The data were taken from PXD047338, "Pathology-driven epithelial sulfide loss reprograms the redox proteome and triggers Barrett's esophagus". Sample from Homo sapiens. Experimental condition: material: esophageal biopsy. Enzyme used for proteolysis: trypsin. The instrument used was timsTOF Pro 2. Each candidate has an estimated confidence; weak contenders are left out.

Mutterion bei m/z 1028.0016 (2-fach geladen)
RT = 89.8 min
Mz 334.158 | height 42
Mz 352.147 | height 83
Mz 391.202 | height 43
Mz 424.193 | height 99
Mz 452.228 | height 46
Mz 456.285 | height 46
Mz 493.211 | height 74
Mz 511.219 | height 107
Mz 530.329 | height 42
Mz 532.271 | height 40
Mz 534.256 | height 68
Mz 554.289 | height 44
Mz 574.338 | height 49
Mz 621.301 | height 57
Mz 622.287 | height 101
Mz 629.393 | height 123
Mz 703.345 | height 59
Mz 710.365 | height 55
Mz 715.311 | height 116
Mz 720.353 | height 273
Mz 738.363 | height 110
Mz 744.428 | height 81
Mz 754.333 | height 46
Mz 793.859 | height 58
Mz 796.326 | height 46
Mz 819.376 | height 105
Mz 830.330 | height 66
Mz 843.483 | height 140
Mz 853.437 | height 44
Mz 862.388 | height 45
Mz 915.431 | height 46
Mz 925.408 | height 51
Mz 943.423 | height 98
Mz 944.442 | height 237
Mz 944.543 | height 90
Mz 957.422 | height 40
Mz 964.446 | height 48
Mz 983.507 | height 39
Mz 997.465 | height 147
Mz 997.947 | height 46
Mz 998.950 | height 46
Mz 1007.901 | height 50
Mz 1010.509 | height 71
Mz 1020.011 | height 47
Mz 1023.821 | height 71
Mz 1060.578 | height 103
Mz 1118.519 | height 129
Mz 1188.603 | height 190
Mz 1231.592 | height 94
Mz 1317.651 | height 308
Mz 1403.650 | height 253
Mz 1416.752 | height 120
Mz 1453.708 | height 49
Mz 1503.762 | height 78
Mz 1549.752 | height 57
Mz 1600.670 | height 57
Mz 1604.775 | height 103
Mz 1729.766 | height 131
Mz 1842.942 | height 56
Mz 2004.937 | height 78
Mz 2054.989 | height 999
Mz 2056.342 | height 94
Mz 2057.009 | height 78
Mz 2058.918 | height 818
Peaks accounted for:
* 530.329 = y4
* 629.393 = y5
* 744.428 = y6
* 843.483 = y7
* 944.543 = y8
* 1188.603 = y10
* 1317.651 = y11
* 1503.762 = y13
* 1604.775 = y14
* 352.147 = b3
* 738.363 = b7
* 534.256 = b5-H2O
* 720.353 = b7-H2O
* 710.365 = a7
* 2054.989 = prec
Suggested sequence: TSYVTSVEEN(+0.98)TVDVEILR - 95%
PTMs: deamidation on N10
Monoisotopic mass: 2054.0055 Da
Precursor error: -8.2 ppm
Matched intensity: 38%
Bond coverage: 10 of 17
From protein: Desmocollin-2 (DSC2, Q02487)
Protein positions: 358-375
Protein's organism: Homo sapiens
Residues whose order the peaks leave open: T1-Y3, S6-V7, E9-N10, E15-R18